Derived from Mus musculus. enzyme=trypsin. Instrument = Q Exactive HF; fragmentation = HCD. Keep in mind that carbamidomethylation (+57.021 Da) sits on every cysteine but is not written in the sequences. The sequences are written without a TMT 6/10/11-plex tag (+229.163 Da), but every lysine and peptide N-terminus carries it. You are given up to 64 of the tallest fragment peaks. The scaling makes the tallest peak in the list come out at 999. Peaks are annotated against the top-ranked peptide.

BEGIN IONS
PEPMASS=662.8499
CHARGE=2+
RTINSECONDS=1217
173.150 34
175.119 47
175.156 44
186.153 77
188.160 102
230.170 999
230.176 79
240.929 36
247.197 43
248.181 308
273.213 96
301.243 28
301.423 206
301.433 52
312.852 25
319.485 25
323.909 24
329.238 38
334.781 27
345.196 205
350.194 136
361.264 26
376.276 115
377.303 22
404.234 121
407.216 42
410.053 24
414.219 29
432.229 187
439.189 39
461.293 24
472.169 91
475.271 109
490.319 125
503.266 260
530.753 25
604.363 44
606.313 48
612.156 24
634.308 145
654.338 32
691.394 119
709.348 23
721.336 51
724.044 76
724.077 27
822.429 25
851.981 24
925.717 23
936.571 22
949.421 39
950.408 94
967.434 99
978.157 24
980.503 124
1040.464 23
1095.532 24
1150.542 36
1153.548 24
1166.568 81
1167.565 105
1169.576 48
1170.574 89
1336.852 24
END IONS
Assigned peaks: 230.170 [whole tag] | 503.266 [b3] | 345.196 [b1] | 432.229 [b2] | 634.308 [b4] | 490.319 [y2] | 980.503 [y7] | 404.234 [a2] | 691.394 [y4] | 376.276 [y1] | 475.271 [a3] | 721.336 [b5] | 606.313 [a4] | 604.363 [y3] | 949.421 [b7] | 654.338 [p-NH3^2] | 414.219 [b2-H2O] | 822.429 [y5]
Leading candidate: DSAMSNNK (99%)
Calculated monoisotopic mass: 1323.6858 Da
Precursor error: -0.5 ppm
Share of listed intensity explained: 52%
Protein: Kalirin (Kalrn, A2CG49)
Location: 705-712